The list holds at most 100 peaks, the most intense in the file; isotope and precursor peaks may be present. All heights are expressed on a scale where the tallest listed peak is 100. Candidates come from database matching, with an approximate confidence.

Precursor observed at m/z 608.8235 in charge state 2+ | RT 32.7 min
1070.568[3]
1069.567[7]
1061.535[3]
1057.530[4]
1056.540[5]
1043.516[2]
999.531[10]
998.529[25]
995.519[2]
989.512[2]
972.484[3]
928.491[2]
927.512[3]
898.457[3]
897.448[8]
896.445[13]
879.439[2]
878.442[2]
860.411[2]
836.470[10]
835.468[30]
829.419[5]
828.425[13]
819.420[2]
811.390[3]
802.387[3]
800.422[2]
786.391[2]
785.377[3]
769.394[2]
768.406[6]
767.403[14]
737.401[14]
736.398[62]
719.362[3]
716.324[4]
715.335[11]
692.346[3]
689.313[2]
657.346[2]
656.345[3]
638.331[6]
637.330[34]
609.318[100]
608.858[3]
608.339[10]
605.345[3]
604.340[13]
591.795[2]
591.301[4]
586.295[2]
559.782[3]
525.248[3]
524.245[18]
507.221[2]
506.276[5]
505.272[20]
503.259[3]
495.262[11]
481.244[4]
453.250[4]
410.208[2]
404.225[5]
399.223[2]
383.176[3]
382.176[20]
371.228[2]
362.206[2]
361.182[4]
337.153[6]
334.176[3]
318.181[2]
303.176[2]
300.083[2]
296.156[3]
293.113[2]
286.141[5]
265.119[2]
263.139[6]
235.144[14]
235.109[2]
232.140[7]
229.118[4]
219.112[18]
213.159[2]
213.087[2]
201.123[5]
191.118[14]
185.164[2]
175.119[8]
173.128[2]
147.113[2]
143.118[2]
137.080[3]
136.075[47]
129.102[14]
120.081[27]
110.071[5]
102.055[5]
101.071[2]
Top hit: FAYVVLYEGR
Estimated confidence: almost certain
PTMs: none
Monoisotopic mass: 1215.6288 Da
Explained intensity: 52%
Identified fragments:
| m/z | ion |
|---|---|
| 175.12 | y1 |
| 232.14 | y2 |
| 361.18 | y3 |
| 524.25 | y4 |
| 637.33 | y5 |
| 736.40 | y6 |
| 835.47 | y7 |
| 998.53 | y8 |
| 1069.57 | y9 |
| 219.11 | b2 |
| 382.18 | b3 |
| 481.24 | b4 |
| 507.22 | y4-17 |
| 191.12 | a2 |
| 453.25 | a4 |
| 185.16 | int(VL-28) |
| 213.16 | int(VL) |
| 235.11 | int(AY) |
| 235.14 | int(YV-28) |
| 263.14 | int(YV) |
| 265.12 | int(YE-28) |
| 293.11 | int(YE) |
| 334.18 | int(AYV) |
| 362.21 | int(YVV) |
| 102.06 | Imm-E |
| 120.08 | Imm-F |
| 136.08 | Imm-Y |
| 137.08 | Imm-Y M+1 |
| 383.18 | b3 M+1 |
| 525.25 | y4 M+1 |
| 638.33 | y5 M+1 |
| 737.40 | y6 M+1 |
| 836.47 | y7 M+1 |
| 999.53 | y8 M+1 |
| 1070.57 | y9 M+1 |

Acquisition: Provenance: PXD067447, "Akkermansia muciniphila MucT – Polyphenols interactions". The material is from Akkermansia muciniphila ATCC BAA-835. Conditions of this sample: strain: MucT (ATCC BAA-835); material: cells; medium: basal medium; treatment: vehicle control; time: 21 h. Protease: trypsin. Mass spectrometer: Orbitrap Exploris 480. Fragmentation method: HCD.